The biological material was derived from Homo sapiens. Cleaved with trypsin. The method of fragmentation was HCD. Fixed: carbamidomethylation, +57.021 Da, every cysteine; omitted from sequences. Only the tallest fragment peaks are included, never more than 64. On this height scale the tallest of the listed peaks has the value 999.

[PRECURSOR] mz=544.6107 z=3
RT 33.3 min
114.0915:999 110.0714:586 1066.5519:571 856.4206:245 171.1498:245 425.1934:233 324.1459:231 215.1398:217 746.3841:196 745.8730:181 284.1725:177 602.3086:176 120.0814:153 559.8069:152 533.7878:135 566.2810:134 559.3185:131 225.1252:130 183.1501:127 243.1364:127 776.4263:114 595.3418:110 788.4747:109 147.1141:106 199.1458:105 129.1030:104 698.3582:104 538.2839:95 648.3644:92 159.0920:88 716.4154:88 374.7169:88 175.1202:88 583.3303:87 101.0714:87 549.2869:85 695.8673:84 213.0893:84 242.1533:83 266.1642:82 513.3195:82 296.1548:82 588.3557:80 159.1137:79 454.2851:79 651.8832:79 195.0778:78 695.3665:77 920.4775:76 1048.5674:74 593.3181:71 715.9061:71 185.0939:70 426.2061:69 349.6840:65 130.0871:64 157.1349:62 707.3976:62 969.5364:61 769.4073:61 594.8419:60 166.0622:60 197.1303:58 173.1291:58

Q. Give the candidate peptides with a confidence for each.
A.
1. (ac)-VTWHPLSADEGLHK, probability 99%

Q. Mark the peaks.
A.
110.07  H immonium
114.09  a1
129.10  y1-H2O
130.09  y1-NH3
147.11  y1
159.09  W immonium
215.14  a2
225.13  b2-H2O
243.14  b2
266.16  y2-H2O
284.17  y2
296.15  internal-WH-CO
324.15  internal-WH
349.68  y6^2
454.29  y4
533.79  y10^2
538.28  a4
566.28  b4
583.33  y5
593.32  y11-H2O^2
602.31  y11^2
695.37  y12^2
695.87  y12^2 13C
698.36  y6
745.87  y13^2
776.43  b6
856.42  y8
1048.57  y10-H2O
1066.55  y10

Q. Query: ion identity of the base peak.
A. The signal at m/z 114.0915 corresponds to a1, namely the first residue (V), charge 1+, minus CO.

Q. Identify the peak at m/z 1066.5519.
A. Peak at m/z 1066.5519, assigned y10: the last 10 residues (PLSADEGLHK), charge 1+.

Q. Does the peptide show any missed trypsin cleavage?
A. No.